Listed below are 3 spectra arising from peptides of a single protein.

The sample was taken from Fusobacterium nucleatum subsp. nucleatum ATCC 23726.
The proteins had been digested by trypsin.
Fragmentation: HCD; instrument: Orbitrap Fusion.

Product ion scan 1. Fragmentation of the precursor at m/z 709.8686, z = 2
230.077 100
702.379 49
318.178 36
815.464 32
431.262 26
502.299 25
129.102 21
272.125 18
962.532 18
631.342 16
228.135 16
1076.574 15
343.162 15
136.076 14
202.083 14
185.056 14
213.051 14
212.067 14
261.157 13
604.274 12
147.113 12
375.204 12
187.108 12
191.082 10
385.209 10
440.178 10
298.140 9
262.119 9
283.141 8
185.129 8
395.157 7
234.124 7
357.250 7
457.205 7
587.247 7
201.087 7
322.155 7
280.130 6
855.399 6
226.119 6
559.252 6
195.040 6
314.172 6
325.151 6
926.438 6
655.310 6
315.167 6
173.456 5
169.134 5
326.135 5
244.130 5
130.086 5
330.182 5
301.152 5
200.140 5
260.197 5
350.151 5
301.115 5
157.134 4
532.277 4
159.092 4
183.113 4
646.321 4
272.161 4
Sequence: DNLNFIAEALGNK - confident
Ion assignments: y1-H2O = 129.102; y1-NH3 = 130.086; y1 = 147.113; internal IA-CO = 157.134; internal IA = 185.129; internal NL-CO = 200.140; internal AE = 201.087; a2 = 202.083; b2-H2O = 212.067; b2-NH3 = 213.051; internal NL = 228.135; b2 = 230.077; internal NF-CO = 234.124; y2-NH3 = 244.130; y2 = 261.157; internal NF = 262.119; internal AEA = 272.125; y3-NH3 = 301.152; internal IAE = 314.172; a3 = 315.167; y3 = 318.178; b3-H2O = 325.151; b3-NH3 = 326.135; b3 = 343.162; internal LNF = 375.204; internal IAEA = 385.209; y4 = 431.262; b4-NH3 = 440.178; b4 = 457.205; y5 = 502.299; b5-NH3 = 587.247; b5 = 604.274; y6 = 631.342; y7 = 702.379; y8 = 815.464; y9 = 962.532; y10 = 1076.574

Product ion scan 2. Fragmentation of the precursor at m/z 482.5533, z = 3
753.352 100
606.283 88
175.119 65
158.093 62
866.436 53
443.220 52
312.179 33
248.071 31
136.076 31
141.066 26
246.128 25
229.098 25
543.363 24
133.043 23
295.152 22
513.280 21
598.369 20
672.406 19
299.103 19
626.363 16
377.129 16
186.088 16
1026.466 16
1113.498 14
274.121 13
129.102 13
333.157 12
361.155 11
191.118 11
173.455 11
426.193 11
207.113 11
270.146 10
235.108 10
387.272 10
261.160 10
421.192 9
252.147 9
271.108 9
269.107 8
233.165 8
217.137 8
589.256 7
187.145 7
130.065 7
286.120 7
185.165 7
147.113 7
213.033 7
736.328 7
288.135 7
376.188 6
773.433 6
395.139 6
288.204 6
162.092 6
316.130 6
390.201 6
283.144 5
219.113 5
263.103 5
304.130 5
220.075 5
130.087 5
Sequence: NAFSC(cam)LFYMHR - confident
Ion assignments: immonium C(cam) = 133.043; immonium Y = 136.076; a2 = 158.093; y1 = 175.119; b2 = 186.088; internal AF-CO = 191.118; internal FS-CO = 207.113; internal AF = 219.113; internal SC(cam)-CO = 220.075; internal LF-CO = 233.165; internal FS = 235.108; internal C(cam)L-CO = 246.128; internal SC(cam) = 248.071; internal LF = 261.160; internal MH = 269.107; internal C(cam)L = 274.121; y2-NH3 = 295.152; y2 = 312.179; b3-NH3 = 316.130; b3 = 333.157; internal SC(cam)L = 361.155; internal FSC(cam)-H2O = 377.129; internal FSC(cam) = 395.139; internal C(cam)LF = 421.192; y3-NH3 = 426.193; y3 = 443.220; y4-NH3 = 589.256; y4 = 606.283; y5-NH3 = 736.328; y5 = 753.352; y6 = 866.436; y7 = 1026.466; y8 = 1113.498

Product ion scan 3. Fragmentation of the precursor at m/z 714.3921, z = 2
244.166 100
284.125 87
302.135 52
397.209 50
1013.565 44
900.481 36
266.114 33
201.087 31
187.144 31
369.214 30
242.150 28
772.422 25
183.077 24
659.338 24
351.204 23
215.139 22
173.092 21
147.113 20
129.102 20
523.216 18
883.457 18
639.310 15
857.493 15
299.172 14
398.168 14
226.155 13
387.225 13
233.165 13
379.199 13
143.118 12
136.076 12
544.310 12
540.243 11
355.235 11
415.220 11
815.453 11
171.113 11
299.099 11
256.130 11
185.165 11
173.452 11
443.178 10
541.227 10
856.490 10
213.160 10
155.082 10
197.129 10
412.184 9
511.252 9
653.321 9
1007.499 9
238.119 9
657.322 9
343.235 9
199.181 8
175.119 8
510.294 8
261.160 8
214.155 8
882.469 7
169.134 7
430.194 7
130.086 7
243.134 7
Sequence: EATIIQIDNSVPK - confident
Ion assignments: y1-H2O = 129.102; y1-NH3 = 130.086; y1 = 147.113; internal VP-CO = 169.134; a2 = 173.092; b2-H2O = 183.077; internal TI-CO = 187.144; internal VP = 197.129; b2 = 201.087; internal IQ-CO = 214.155; internal TI = 215.139; y2-H2O = 226.155; internal IQ = 242.150; y2 = 244.166; b3-H2O = 284.125; b3 = 302.135; y3 = 343.235; internal IIQ = 355.235; a4 = 387.225; b4-H2O = 397.209; b4 = 415.220; internal IDNS = 430.194; b5-H2O = 510.294; y5 = 544.310; y6 = 659.338; y7 = 772.422; y8-H2O = 882.469; y8-NH3 = 883.457; y8 = 900.481; y9 = 1013.565

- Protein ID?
  site-specific DNA-methyltransferase (adenine-specific) (HMPREF0397_1331, D5RDP6).

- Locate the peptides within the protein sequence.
  EATIIQIDNSVPK (926-938), DNLNFIAEALGNK (1057-1069), NAFSCLFYMHR (1109-1119).

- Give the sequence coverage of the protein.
  Coverage = 37/1215 residues = 3%.